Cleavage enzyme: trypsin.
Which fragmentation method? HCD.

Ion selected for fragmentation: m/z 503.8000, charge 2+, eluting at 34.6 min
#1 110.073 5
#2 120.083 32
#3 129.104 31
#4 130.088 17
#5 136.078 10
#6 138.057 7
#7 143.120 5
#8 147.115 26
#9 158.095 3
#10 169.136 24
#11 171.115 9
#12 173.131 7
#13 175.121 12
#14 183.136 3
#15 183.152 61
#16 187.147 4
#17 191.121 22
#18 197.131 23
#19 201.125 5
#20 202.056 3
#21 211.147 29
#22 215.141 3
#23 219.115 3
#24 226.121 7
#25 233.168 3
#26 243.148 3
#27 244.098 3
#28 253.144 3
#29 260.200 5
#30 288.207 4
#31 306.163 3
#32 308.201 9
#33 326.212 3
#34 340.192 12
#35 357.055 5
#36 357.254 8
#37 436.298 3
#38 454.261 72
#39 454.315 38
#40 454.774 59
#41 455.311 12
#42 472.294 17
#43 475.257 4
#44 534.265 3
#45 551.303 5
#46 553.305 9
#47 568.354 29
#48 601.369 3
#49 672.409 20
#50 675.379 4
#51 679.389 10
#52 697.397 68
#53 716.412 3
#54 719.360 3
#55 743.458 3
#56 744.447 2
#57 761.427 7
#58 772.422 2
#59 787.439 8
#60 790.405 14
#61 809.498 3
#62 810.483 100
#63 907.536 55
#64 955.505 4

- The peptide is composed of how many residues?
  9 residues long.

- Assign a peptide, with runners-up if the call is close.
  VPLQ[+0.9840]NPPIK
Match probability: 90%

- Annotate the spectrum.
  129.10 [y1-H2O], 130.09 [y1-NH3], 147.12 [y1], 169.14 [a2], 183.15 [internal PL-CO], 197.13 [b2], 211.15 [internal PL], 244.10 [internal Q[+0.9840]N], 260.20 [y2], 308.20 [internal PPI], 340.19 [internal PLQ[+0.9840]], 357.25 [y3], 436.30 [y4-H2O], 553.31 [b5], 568.35 [y5], 697.40 [y6], 810.48 [y7], 907.54 [y8]

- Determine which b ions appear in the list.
  b2 and b5.

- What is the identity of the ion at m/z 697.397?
  Peak m/z 697.397 -> y6: the last 6 residues (QNPPIK), charge 1+.

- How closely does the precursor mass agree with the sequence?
  With a calculated m/z of 503.8002, the error comes to -0.4 ppm.